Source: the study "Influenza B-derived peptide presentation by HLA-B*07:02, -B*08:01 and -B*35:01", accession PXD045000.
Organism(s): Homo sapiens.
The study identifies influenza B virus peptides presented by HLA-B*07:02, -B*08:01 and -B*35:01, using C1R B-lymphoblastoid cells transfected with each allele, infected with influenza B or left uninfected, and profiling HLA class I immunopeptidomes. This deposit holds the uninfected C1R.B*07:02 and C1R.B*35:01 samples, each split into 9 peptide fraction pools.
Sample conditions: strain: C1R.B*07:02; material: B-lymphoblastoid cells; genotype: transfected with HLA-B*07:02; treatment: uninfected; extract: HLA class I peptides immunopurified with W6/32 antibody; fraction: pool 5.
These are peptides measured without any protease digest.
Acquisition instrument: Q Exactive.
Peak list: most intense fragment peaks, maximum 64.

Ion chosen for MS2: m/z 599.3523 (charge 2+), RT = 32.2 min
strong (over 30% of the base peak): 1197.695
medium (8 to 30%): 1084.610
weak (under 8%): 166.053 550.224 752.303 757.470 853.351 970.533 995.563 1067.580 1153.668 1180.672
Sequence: IPTELRREAL
Match confidence: 0.90
Molecular formula: C52H92N16O16
Calculated monoisotopic mass: 1196.6877 Da
Intensity explained: 93%
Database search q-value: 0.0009
Protein: U3 small nucleolar ribonucleoprotein protein IMP4 (IMP4, Q96G21)
Protein positions: 42-51
Taxon: Homo sapiens
Precursor neutral mass: 1196.690 Da
Order taken from the database: P2-E4, L5-E8, A9-L10
Annotated peaks: 757.470 -> y6, 970.533 -> y8-NH3, 995.563 -> b8, 1067.580 -> y9-NH3, 1084.610 -> y9, 1197.695 -> precursor